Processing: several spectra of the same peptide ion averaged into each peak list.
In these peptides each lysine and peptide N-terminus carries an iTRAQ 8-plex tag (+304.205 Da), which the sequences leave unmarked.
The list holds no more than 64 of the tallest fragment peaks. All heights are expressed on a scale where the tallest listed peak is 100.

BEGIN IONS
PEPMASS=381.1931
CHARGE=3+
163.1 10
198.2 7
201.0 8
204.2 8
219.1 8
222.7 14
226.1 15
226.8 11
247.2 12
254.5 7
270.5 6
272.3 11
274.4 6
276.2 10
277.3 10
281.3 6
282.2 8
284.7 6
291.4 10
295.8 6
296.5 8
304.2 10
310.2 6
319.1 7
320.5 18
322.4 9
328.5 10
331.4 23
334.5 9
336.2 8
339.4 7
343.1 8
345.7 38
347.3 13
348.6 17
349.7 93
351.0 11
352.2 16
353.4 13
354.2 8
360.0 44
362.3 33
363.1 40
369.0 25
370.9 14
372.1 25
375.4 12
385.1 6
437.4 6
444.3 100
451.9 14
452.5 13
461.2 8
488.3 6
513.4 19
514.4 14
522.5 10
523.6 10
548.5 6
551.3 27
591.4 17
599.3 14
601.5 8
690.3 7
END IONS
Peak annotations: y3 +GDR (347.3), y4 +P (444.3), y4²⁺ (222.7), y5 +M[Oxidation] (591.4), y5²⁺ (296.5), y6 +V (690.3), y6²⁺ (345.7), b1 +M[Oxidation] (452.5), precursor-H2O³⁺ (375.4)
Interpretation: M[Oxidation]VM[Oxidation]PGDR (prob. 95%)
Mods: oxidation on M1 and oxidation on M3; Molecular formula: C39[13C]7H80N13[15N]O15S2; Matched intensity: 22%; Bond coverage: 4 of 6; Protein: Elongation factor Tu, chloroplastic (TUFA, P17745); Residues: 432-438; Taxon: Arabidopsis thaliana; Stretches of unproven order: G5-R7

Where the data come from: In terms of species, the sample is from Arabidopsis thaliana. Dissociation method: CID. Fragments were measured at unit resolution, so match them within 0.5 m/z.